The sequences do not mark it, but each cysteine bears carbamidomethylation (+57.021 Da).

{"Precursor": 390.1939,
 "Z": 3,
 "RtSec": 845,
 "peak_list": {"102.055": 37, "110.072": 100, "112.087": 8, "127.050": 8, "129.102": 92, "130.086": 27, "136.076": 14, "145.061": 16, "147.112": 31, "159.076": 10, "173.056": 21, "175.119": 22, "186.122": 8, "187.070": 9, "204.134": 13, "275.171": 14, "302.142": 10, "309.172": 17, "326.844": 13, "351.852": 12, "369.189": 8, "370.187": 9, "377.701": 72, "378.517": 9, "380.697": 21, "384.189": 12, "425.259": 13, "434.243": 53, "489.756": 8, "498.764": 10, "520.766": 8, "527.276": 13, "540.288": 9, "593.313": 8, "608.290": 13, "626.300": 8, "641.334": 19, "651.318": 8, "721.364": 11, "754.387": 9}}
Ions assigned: 110.072: imm. H; 129.102: y1-H2O+; 377.701: y7++; 434.243: y8++; 102.055: imm. E; 147.112: y1+; 130.086: y1-NH3+; 173.056: b2+; 309.172: y6++; 145.061: a2+; 275.171: y3+; 204.134: y2+; 527.276: y10++; 351.852: y10+++; 384.189: p-H2O+++; 498.764: y9++; 159.076: int GE-CO; 187.070: int GE; 489.756: y9-H2O++; 112.087: imm. R-NH3; 186.122: y2-H2O+; 369.189: y7-NH3++
Candidate peptides:
* DGEIHRGEAGK, 0.99
Elemental formula: C47H77N17O18 | Calculated monoisotopic mass: 1167.5632 Da | Precursor mass error: -2.9 ppm | Cleavages seen: 8 of 10 | Source protein: Myelin basic protein (Mbp, P04370) | Position in protein: 18-28 | Organism: Mus musculus | Precursor neutral mass: 1167.560 Da

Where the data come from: The sample was prepared from Mus musculus. Sample details: genotype: wild type; material: spleen; extract: integral membrane fraction (carbonate-extracted); time: adult. Digestion: trypsin.